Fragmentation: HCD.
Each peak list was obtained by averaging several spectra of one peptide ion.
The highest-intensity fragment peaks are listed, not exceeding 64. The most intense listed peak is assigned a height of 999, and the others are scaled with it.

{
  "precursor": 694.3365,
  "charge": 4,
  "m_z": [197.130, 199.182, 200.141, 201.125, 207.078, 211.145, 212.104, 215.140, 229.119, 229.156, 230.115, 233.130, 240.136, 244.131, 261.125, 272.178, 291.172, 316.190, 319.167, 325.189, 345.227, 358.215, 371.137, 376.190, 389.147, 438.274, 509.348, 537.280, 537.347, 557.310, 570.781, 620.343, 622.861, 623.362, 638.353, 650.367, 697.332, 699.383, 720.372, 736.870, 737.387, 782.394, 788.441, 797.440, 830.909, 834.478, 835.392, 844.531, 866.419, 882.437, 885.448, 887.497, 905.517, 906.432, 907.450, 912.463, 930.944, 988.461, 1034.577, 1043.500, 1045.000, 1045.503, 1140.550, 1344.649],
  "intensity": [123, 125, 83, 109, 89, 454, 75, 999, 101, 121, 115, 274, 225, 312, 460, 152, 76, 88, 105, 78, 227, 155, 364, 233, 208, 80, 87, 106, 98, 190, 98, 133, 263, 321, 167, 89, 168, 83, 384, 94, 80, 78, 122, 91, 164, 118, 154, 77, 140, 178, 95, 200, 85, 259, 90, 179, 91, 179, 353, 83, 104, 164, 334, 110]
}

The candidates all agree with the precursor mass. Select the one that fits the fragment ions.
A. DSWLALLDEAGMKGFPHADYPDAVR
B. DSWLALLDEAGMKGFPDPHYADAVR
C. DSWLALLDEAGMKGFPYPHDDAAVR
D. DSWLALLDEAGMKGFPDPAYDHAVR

A, that is, DSWLALLDEAGMKGFPHADYPDAVR. Compare the matched b and y ions: 16 for A, 12 for B, 12 for C and 12 for D.

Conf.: 0.99
Ion assignments: y3 (345.23) | b3-18 (371.14) | b3 (389.15) | y5 (557.31) | y10^2+ (570.78) | y6 (720.37) | y13^2+ (736.87) | y15^2+ (830.91) | y7 (835.39) | b16^2+ (866.42) | y8 (906.43) | y8 isotope (907.45) | y17^2+ (930.94) | y18^2+ (988.46) | b9 (1043.50) | y19^2+ (1045.00) | y19^2+ isotope (1045.50) | y10 (1140.55) | y12 (1344.65)